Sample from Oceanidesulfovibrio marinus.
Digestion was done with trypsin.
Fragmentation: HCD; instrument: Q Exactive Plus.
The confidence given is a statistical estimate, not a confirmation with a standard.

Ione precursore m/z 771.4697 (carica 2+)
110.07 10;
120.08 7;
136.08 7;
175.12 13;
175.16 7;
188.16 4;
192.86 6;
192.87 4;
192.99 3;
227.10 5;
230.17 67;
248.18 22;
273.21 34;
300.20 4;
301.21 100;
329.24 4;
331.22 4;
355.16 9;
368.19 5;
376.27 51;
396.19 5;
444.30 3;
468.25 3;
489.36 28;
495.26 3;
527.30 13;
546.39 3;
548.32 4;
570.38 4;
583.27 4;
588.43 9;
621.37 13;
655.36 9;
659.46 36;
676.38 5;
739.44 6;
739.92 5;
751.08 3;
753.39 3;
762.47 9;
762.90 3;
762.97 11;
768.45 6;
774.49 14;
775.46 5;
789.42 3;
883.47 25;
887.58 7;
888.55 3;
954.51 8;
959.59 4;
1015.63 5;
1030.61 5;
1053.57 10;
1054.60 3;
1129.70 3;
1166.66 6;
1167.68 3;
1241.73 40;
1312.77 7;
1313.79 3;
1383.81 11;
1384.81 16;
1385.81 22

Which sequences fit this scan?
[+229.1629]-APEQLDAVLK[+229.1629] [very strong, 99%]

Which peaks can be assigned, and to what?
mz,ion
376.27,y1
489.36,y2
588.43,y3
659.46,y4
774.49,y5
887.58,y6
1015.63,y7
1241.73,y9
621.37,y9²⁺
301.21,b1
527.30,b3
655.36,b4
768.45,b5
883.47,b6
954.51,b7
1053.57,b8
1166.66,b9
273.21,a1
762.47,precursor-H2O²⁺
227.10,internal PE
355.16,internal PEQ
583.27,internal PEQLD
230.17,cleaved tag
762.97,precursor-H2O²⁺+i

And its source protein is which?
5-methyltetrahydropteroyltriglutamate--homocysteine methyltransferase (metE, A0ABX6NJU3), residues 265 to 274.

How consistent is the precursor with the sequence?
The deviation from the calculated m/z of 771.4688 is +1.2 ppm.

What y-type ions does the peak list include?
y1, y2, y3, y4, y5, y6, y7 and y9.